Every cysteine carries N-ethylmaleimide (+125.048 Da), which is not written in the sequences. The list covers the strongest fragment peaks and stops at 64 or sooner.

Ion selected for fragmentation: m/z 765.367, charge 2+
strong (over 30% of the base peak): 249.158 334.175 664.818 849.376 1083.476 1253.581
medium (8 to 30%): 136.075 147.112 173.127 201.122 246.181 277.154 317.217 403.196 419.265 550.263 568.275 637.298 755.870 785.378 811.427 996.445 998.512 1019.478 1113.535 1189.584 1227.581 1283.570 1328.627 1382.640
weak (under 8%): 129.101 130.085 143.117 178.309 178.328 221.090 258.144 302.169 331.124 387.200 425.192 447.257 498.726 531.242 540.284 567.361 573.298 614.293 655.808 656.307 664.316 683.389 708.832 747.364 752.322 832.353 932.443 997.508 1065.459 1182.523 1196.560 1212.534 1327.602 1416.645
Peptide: IYGISFPDTNQM[Oxidation]K
How sure: 99%
Other candidates: -
Elemental formula: C68H104N16O22S
Theoretical neutral mass: 1528.7232 Da
Matched intensity: 64%
Bonds covered: 9 of 12
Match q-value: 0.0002
Measured neutral mass: 1528.719 Da
Residues the ladder does not order: T9-M12
Annotated peaks: 129.101 [y1-H2O] | 130.085 [y1-NH3] | 136.075 [immonium Y] | 147.112 [y1] | 221.090 [int(YG)] | 249.158 [a2] | 258.144 [int(GIS)] | 277.154 [b2] | 331.124 [int(DTN)] | 334.175 [b3] | 419.265 [a4] | 425.192 [y7^2] | 447.257 [b4] | 498.726 [y8^2] | 573.298 [y5-CH4SO] | 637.298 [y5] | 708.832 [y12^2] | 752.322 [y6] | 785.378 [y7-CH4SO] | 832.353 [y7-NH3] | 849.376 [y7] | 932.443 [y8-CH4SO] | 996.445 [y8] | 1019.478 [y9-CH4SO] | 1065.459 [y9-H2O] | 1083.476 [y9] | 1189.584 [y11-CH4SO] | 1196.560 [y10] | 1253.581 [y11] | 1416.645 [y12]
Probable co-eluting peptide: SLTNDWEDHLAVK, 2+, precursor 764.37. Ions: 201.122 [b2] | 246.181 [y2] | 302.169 [b3] | 317.217 [y3] | 531.242 [b5] | 567.361 [y5] | 811.427 [y7] | 997.508 [y8]

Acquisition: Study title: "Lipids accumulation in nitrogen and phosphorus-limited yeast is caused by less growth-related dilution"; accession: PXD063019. The study's record names Yarrowia lipolytica and Rhodotorula toruloides. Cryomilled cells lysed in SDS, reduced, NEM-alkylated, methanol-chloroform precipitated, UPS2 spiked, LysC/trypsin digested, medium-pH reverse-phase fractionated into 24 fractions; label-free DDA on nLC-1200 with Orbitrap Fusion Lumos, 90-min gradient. The sample: strain: IFO0880; material: cells; method: label-free data-dependent acquisition, Orbitrap Fusion Lumos. The peptides come from proteins digested with trypsin. The fragmentation method was HCD.